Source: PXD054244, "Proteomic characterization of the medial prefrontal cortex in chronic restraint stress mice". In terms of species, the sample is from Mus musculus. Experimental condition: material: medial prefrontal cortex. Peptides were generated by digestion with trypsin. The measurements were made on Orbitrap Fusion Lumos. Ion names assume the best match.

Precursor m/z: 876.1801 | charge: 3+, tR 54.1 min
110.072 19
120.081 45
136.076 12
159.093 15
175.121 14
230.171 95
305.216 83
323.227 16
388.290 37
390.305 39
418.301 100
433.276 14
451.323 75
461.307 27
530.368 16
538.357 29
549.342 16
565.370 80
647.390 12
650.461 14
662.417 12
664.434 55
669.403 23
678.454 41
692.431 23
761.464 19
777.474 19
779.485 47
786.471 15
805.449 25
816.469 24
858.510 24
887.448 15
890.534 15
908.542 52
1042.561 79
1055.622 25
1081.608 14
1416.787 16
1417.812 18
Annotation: 120.08 [imm(F)], 305.22 [cleaved tag], 390.31 [a1], 418.30 [b1], 451.32 [y1], 530.37 [internal-PK(tmtpro)], 538.36 [y2], 565.37 [b2], 650.46 [a3], 669.40 [y3], 678.45 [b3], 786.47 [y8++], 816.47 [y4], 890.53 [b5-H2O], 908.54 [b5], 1042.56 [y6], 1055.62 [b6]
What it could be: {"(tmtpro)-LFITEFPK(tmtpro)PEFMSK(tmtpro)": "firm"}
Mods: a TMTpro tag on the N-terminus, a TMTpro tag on K8 and a TMTpro tag on K14
Formula: C107[13C]21H199N19[15N]6O30S
Calculated mass: 2625.5062 Da
Precursor error: +4.7 ppm
Share of listed intensity explained: 57%
Backbone bonds with an ion: 10 of 13
From protein: 5'-AMP-activated protein kinase subunit gamma-1 (Prkag1, O54950)
Residues: 177-190
Organism: Mus musculus